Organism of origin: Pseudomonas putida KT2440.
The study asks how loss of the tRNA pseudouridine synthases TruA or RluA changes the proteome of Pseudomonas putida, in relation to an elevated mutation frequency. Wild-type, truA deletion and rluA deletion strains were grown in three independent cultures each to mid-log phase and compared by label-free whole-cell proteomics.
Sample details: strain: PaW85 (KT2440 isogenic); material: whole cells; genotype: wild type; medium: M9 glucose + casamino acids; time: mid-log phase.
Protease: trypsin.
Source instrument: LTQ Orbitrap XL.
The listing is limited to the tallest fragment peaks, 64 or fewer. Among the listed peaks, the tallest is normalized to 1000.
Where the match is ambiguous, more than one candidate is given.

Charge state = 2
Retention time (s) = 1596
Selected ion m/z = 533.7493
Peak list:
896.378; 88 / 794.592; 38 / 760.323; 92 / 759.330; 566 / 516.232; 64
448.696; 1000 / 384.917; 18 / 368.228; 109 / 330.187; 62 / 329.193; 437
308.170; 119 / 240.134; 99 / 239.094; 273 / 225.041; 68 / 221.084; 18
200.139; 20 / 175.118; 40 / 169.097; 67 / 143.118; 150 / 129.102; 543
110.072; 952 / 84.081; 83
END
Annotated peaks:
175.118,y1
329.193,y3
759.330,y7
896.378,y8
448.696,y8++
308.170,b3
143.118,a2
110.072,immonium H
Proposed sequence: AVHGEEDGPR (90%)
Modifications: none
Formula: C43H67N15O17
Calculated monoisotopic mass: 1065.4839 Da
Mass error: +0.1 ppm
Observed mass: 1065.484 Da
Stretches of unproven order: A1-V2, G4-D7, G8-P9